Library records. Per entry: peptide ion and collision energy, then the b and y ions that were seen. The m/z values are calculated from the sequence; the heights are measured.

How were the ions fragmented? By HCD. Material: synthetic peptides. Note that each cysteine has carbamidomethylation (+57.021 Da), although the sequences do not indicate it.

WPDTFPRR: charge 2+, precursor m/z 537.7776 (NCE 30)
175.1190 36 y(1)
284.1393 5 b(2)
288.1743 1 y(4)^2
338.6981 65 y(5)^2
396.2116 33 y(6)^2
399.1663 6 b(3)
428.2728 12 y(3)
444.7379 100 y(7)^2
575.3412 5 y(4)
676.3889 13 y(5)
791.4158 13 y(6)
888.4686 18 y(7)
900.4363 11 b(7)

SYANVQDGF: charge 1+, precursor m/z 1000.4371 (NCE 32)
166.0863 16 y(1)
223.1077 100 y(2)
251.1026 86 b(2)
322.1397 55 b(3)
338.1347 5 y(3)
436.1827 61 b(4)
466.1932 29 y(4)
535.2511 65 b(5)

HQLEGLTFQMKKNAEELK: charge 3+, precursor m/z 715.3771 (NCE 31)
147.1128 45 y(1)
260.1969 57 y(2)
266.1248 100 b(2)
379.2088 18 b(3)
389.2395 15 y(3)
390.2060 7 b(7)^2
416.2322 3 y(7)^2
463.7402 2 b(8)^2
480.2797 8 y(8)^2
508.2514 15 b(4)
518.2820 6 y(4)
545.7999 8 y(9)^2
565.2729 13 b(5)
589.3192 10 y(5)
657.3372 9 b(11)^2
678.3569 26 b(6)
683.3634 14 y(11)^2
703.3621 30 y(6)
721.3846 6 b(12)^2
733.8872 18 y(12)^2
778.4061 3 b(13)^2
779.4046 26 b(7)
790.4293 4 y(13)^2
813.9247 5 b(14)^2
818.9400 24 y(14)^2
831.4570 36 y(7)
878.4460 8 b(15)^2
883.4613 25 y(15)^2
926.4730 11 b(8)
940.0033 66 y(16)^2
942.9673 21 b(16)^2
959.5520 18 y(8)
999.5093 6 b(17)^2
1004.0326 31 y(17)^2
1054.5316 14 b(9)
1090.5925 19 y(9)
1185.5721 7 b(10)
1218.6511 9 y(10)
1365.7195 5 y(11)
1466.7672 5 y(12)